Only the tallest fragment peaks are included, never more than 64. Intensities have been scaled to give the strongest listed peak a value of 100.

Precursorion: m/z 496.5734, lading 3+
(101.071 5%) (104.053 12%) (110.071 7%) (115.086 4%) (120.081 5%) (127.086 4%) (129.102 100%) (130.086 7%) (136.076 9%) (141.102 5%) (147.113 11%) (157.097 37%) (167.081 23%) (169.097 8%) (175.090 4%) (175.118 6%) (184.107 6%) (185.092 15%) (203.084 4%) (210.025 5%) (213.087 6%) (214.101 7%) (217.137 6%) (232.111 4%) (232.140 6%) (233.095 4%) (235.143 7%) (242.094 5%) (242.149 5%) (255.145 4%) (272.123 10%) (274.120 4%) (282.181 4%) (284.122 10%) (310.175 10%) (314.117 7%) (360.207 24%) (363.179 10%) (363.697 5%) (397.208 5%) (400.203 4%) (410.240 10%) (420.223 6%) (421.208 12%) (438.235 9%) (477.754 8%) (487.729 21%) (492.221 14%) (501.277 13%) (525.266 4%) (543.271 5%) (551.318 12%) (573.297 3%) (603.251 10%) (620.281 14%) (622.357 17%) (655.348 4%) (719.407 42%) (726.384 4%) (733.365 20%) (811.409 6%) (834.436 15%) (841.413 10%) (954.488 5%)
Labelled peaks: imm Q = 101.07, imm M = 104.05, imm H = 110.07, y(1)-H2O = 129.10, y(1)-NH3 = 130.09, y(1) = 147.11, a(2) = 233.10, b(3)-H2O = 314.12, y(7)^2 = 363.70, y(8)^2 = 421.21, y(9)^2 = 477.75, y(10)^2 = 543.27, y(6) = 655.35, y(7) = 726.38, y(8) = 841.41, y(9) = 954.49
Possible sequences: {"EMAAMLDAHQAATK": "90%"}
Monoisotopic mass: 1486.6908 Da
Error: +5.1 ppm
Explained intensity: 30%
Bond coverage: 6 of 13
Neutral mass: 1486.698 Da
Further peaks fit a co-eluting peptide: GVDPALQYK (2+), giving b(2) = 157.10, b(3) = 272.12, y(2) = 310.18, y(3) = 438.24, y(4) = 551.32, y(5) = 622.36, y(6) = 719.41, y(7) = 834.44

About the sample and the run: The proteins had been digested by trypsin. Run on Q Exactive HF.